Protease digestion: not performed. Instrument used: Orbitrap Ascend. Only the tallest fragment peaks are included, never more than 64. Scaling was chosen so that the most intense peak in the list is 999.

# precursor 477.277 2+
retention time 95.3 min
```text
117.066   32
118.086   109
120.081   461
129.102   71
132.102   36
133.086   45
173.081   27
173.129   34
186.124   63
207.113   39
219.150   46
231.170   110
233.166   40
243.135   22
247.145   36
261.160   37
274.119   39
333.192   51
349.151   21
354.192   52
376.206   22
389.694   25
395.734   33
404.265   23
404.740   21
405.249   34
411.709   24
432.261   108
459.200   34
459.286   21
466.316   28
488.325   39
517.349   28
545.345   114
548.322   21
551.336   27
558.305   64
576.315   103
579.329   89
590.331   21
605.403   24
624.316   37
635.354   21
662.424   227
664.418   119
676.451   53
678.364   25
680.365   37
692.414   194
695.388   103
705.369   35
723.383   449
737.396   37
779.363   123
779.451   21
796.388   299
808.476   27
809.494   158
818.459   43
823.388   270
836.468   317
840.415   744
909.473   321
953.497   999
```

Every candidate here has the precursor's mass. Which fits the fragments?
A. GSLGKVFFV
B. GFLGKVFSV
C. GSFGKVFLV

C fits best.

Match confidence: firm, 99%
Peak labels: 118.086 is y1, 231.170 is y2, 605.403 is y5, 662.424 is y6, 809.494 is y7, 405.249 is y7^2, 349.151 is b4, 576.315 is b6, 723.383 is b7, 836.468 is b8, 274.119 is b3-H2O, 558.305 is b6-H2O, 705.369 is b7-H2O, 818.459 is b8-H2O, 117.066 is a2, 548.322 is a6, 695.388 is a7, 808.476 is a8, 333.192 is internal FGK, 432.261 is internal FGKV, 488.325 is internal KVFL, 120.081 is Imm-F